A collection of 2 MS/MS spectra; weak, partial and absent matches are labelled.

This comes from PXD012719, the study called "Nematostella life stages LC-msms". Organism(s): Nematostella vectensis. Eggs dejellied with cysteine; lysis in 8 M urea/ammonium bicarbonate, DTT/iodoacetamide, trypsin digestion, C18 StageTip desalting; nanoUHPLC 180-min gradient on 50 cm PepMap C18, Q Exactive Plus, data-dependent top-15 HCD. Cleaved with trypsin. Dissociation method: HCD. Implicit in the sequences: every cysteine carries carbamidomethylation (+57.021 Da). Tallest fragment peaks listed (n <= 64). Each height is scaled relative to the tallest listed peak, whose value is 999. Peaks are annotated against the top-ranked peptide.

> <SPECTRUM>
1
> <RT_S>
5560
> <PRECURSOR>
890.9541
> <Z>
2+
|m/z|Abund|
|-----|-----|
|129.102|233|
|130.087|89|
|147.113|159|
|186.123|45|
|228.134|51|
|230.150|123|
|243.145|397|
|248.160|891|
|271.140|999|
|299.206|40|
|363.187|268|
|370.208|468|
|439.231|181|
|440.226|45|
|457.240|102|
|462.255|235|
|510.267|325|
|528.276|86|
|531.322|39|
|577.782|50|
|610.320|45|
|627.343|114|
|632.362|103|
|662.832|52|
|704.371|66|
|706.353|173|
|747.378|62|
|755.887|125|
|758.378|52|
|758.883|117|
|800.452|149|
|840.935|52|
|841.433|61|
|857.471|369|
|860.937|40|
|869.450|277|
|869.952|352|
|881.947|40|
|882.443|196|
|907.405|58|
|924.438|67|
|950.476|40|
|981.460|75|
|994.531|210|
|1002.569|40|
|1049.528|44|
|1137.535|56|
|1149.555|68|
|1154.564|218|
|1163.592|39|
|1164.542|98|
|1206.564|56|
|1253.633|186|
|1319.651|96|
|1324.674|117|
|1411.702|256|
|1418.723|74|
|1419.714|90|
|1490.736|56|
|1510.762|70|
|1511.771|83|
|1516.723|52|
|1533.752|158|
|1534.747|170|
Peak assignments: y1+ +K = 147.113, y2+ +T = 248.160, y3+ +D = 363.187, y4+ +V = 462.255, y6+ +GI = 632.362, y8+ +PA = 800.452, y9+ +G = 857.471, y10+ +H = 994.531, y11+ +C = 1154.564, y11++ = 577.782, y12+ +V = 1253.633, y13+ +A = 1324.674, y13++ = 662.832, y14+ +S = 1411.702, y14++ = 706.353, y15+ +V = 1510.762, y15++ = 755.887, y17++ +GI = 840.935, b3+ +(carb)-GGI = 271.140, b4+ +V = 370.208, b5+ +S = 457.240, b6+ +A = 528.276, b7+ +V = 627.343, b9+ +CH = 924.438, b10+ +G = 981.460, b12+ +PA = 1149.555, b13+ +G = 1206.564, b14+ +I = 1319.651, b15+ +V = 1418.723, b16+ +D = 1533.752, y1-H2O+ = 129.102, y1-NH3+ = 130.087, y2-H2O+ = 230.150, y11-NH3+ = 1137.535, y15-NH3++ = 747.378, b5-H2O+ = 439.231, b6-H2O+ = 510.267, b16-H2O++ = 758.378, a3+ = 243.145, precursor-H2O++ = 881.947, precursor-NH3++ = 882.443, y17++ isotope = 841.433, y15+ isotope = 1511.771, b16+ isotope = 1534.747
Candidates:
1) (carb)-GGIVSAVCHGPAGIVDTK - 65%
2) something unlisted - 35%

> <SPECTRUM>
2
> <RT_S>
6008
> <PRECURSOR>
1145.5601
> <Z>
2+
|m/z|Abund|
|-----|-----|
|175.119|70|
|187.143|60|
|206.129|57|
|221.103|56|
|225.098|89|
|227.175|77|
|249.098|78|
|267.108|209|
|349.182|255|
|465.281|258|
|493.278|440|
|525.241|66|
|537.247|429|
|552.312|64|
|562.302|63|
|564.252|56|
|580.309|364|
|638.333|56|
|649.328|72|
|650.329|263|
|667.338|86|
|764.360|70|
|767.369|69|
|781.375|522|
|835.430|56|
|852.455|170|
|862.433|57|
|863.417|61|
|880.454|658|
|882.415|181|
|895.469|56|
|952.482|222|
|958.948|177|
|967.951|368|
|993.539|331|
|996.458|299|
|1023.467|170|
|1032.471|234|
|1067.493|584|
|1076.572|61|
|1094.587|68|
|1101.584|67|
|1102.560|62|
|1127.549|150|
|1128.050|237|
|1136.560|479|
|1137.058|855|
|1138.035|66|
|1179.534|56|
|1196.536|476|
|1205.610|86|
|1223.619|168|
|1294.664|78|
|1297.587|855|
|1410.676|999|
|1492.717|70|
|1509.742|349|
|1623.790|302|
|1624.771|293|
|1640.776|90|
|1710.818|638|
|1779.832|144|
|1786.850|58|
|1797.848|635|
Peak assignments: y1+ +R = 175.119, y3+ +SS = 349.182, y5+ +GM = 537.247, y6+ +L = 650.329, y8+ +TM = 882.415, y9+ +N = 996.458, y10+ +A = 1067.493, y11+ +E = 1196.536, y12+ +T = 1297.587, y13+ +L = 1410.676, y15+ +NV = 1623.790, y16+ +S = 1710.818, y17+ +S = 1797.848, y18++ +H = 967.951, y19++ +E = 1032.471, b2+ +LL = 227.175, b4+ +EH = 493.278, b5+ +S = 580.309, b6+ +S = 667.338, b7+ +N = 781.375, b8+ +V = 880.454, b9+ +L = 993.539, b10+ +T = 1094.587, b11+ +E = 1223.619, b12+ +A = 1294.664, b14+ +NT = 1509.742, b15+ +M = 1640.776, y10-H2O++ = 525.241, y11-NH3+ = 1179.534, y17-H2O+ = 1779.832, y18-H2O++ = 958.948, y19-H2O++ = 1023.467, b5-H2O+ = 562.302, b6-H2O+ = 649.328, b7-NH3+ = 764.360, b8-H2O+ = 862.433, b8-NH3+ = 863.417, b10-H2O+ = 1076.572, b11-H2O+ = 1205.610, b14-NH3+ = 1492.717, a4+ = 465.281, a5+ = 552.312, a8+ = 852.455, precursor-H2O++ = 1136.560, precursor-NH3++ = 1137.058, HS internal = 225.098, EH-H2O internal = 249.098, EH internal = 267.108
Candidates:
1) LLEHSSNVLTEANTMLGMSSR - 75%
2) something unlisted - 25%